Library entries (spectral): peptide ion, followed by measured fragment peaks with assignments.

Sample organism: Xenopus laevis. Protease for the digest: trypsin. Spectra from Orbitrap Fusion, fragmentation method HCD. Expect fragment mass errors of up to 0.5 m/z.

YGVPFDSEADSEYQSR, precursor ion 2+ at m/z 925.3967
1532.68 : 91
1531.65 : 200 "y13 iso1"
1530.55 : 448 "y13"
1434.53 : 127 "y12 iso1"
1433.58 : 153 "y12"
1409.55 : 44
1336.59 : 49
1335.60 : 63
1318.62 : 43
1308.00 : 48
1287.51 : 293 "y11 iso1"
1286.48 : 411 "y11"
1269.46 : 48
1264.58 : 43
1259.28 : 46
1172.42 : 238 "y10 iso1"
1171.43 : 378 "y10"
1109.83 : 45
1100.76 : 47
1085.30 : 125 "y9 iso1"
1084.47 : 152 "y9"
1080.64 : 49
1079.42 : 49
1052.58 : 98
995.53 : 130
955.28 : 290 "y8"
907.30 : 97
885.57 : 174 "y7 iso1"
884.39 : 297 "y7"
871.05 : 66
826.92 : 78
815.37 : 70 "y14²⁺"
812.34 : 175
770.34 : 89 "y6 iso1"
769.32 : 252 "y6"
766.73 : 114
765.89 : 1000 "y13²⁺"
757.08 : 171
751.34 : 80 "y6-H2O"
647.29 : 56
646.27 : 67
628.91 : 89
585.31 : 142
576.06 : 83
558.20 : 43
553.21 : 151 "y4"
492.09 : 53
452.95 : 44
447.28 : 126
402.32 : 50
360.04 : 379
359.06 : 49
320.15 : 47 "b3"
318.14 : 86
261.11 : 76
245.10 : 144 "y2-NH3"
244.16 : 116 "y2-H2O"
227.14 : 52
221.10 : 273 "b2"
217.14 : 317
199.17 : 109
175.04 : 54 "y1"
136.16 : 176
129.09 : 104
Conf.: high, 98%

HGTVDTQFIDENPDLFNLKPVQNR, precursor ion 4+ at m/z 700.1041
1441.60 : 98
1267.48 : 101
1229.71 : 99
1182.02 : 104
1173.63 : 117
1115.78 : 172 "y9"
1114.48 : 104 "b10"
1096.96 : 200
1080.39 : 106
1046.18 : 162
1038.30 : 135
1036.93 : 117
1003.36 : 114
969.61 : 271 "y8 iso1"
968.53 : 342 "y8"
956.69 : 318 "y16²⁺"
945.54 : 516
901.08 : 275
900.11 : 641 "y15²⁺"
891.07 : 294 "y15-H2O²⁺"
887.33 : 438
886.35 : 262 "b8"
849.16 : 235
842.65 : 241 "y14²⁺"
805.62 : 230
740.23 : 434 "b7 iso1"
739.36 : 706 "b7"
721.43 : 875
720.61 : 469 "y12²⁺"
668.53 : 291
663.12 : 552
614.40 : 460 "y5 iso1"
613.33 : 1000 "y5"
604.30 : 398
599.77 : 197
597.52 : 191
588.16 : 275
558.01 : 202 "b10²⁺"
510.14 : 271 "b5"
507.55 : 205
471.18 : 172
464.15 : 155
443.36 : 176
418.21 : 161
417.06 : 235 "y3"
403.14 : 227
395.10 : 173 "b4"
391.28 : 185
328.08 : 200
326.17 : 265
314.09 : 204
306.52 : 175
261.11 : 483
245.15 : 242
244.08 : 329
234.03 : 399
233.09 : 355
201.18 : 234
199.23 : 281
136.05 : 422
133.07 : 298
130.11 : 289
129.14 : 772
120.18 : 297 "Imm-F"
Conf.: high, 99%